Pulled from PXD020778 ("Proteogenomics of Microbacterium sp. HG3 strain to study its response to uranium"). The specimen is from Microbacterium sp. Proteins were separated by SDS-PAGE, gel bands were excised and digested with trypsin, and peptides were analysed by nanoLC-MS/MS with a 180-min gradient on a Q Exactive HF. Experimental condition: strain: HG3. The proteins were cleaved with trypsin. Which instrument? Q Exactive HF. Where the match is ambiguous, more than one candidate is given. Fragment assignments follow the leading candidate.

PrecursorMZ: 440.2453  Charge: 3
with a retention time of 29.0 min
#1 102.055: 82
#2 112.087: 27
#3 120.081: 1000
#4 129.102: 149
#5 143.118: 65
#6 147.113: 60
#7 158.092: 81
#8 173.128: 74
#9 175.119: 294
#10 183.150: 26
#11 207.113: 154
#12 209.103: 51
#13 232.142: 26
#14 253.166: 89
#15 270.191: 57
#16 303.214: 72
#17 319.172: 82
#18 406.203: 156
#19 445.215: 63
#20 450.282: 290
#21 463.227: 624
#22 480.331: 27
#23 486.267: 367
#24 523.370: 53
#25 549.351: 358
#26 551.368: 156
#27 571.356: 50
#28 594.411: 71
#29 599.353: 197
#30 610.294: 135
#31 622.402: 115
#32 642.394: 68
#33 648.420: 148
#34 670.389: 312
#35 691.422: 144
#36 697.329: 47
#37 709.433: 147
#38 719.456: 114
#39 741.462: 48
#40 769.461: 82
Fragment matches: 112.087 is imm R-NH3; 120.081 is imm F; 158.092 is y1-NH3; 175.119 is y1; 232.142 is y2; 253.166 is b2-NH3; 270.191 is b2; 319.172 is y3; 406.203 is y4; 445.215 is y5-H2O; 463.227 is y5; 480.331 is b4; 523.370 is a5; 551.368 is b5; 594.411 is a6; 610.294 is y6; 622.402 is b6; 691.422 is b7-H2O; 697.329 is y7; 709.433 is b7
Putative peptide: LRPLAASFGSSGR (99%)
Precursor mass error: -1.0 ppm | Intensity explained: 55% | Measured neutral mass: 1317.714 Da | Order not shown by the fragments: L1-R2, P3-L4
Apparently also in the isolation window: RVTEIAVVFKR [z=3] - 303.214 is y2; 450.282 is y3; 486.267 is b4; 549.351 is y4; 599.353 is b5; 648.420 is y5; 670.389 is b6; 719.456 is y6; 769.461 is b7